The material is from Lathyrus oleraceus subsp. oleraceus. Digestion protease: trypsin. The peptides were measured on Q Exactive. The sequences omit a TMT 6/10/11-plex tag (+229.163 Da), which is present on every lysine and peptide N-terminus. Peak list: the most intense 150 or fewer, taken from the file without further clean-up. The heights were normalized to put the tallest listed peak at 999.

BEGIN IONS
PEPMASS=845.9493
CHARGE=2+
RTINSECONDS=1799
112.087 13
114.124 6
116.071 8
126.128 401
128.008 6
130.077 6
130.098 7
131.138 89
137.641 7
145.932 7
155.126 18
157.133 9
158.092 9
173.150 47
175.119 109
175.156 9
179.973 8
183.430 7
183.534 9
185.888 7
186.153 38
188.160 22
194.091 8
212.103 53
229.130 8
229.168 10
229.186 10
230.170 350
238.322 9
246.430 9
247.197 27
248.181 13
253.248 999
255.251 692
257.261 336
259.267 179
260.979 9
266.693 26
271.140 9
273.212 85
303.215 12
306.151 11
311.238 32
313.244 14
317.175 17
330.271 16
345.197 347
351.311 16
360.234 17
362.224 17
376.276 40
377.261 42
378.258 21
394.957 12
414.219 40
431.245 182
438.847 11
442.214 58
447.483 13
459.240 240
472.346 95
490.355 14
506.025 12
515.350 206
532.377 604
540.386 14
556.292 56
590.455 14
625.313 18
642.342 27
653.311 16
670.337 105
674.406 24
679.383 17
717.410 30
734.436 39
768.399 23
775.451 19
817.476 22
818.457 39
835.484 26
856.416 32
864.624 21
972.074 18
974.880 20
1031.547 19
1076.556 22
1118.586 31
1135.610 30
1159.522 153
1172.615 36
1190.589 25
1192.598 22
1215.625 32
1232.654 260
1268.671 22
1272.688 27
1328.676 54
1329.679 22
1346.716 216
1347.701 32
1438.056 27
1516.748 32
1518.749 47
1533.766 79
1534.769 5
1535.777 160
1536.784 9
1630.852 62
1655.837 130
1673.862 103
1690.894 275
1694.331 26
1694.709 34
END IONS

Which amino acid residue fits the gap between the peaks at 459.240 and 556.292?
The gap is 97.052, which matches proline (P), residue mass 97.053.

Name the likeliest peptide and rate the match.
DNPNWTSDKR
Confidence: very high, 99%

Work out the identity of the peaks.
112.087 (R-NH3 immonium), 126.128 (reporter), 131.138 (reporter), 158.092 (y1-NH3), 175.119 (y1), 230.170 (intact tag), 345.197 (b1), 431.245 (a2), 442.214 (b2-NH3), 459.240 (b2), 515.350 (y2-NH3), 532.377 (y2), 556.292 (b3), 642.342 (a4), 653.311 (b4-NH3), 670.337 (b4), 717.410 (y4-NH3), 734.436 (y4), 817.476 (y5-H2O), 818.457 (y5-NH3), 835.484 (y5), 856.416 (b5), 1118.586 (y7-NH3), 1135.610 (y7), 1159.522 (b8), 1215.625 (y8-NH3), 1232.654 (y8), 1690.894 (precursor)

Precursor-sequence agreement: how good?
Calculated m/z: 845.9493; error: 0.0 ppm.

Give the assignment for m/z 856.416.
The peak at m/z 856.416 belongs to b5, i.e. the first 5 residues (DNPNW), charge 1+.

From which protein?
Seed linoleate 9S-lipoxygenase-3 (LOX1.3, P09918, Pisum sativum), residues 791 to 800 (shared; other genes: 2).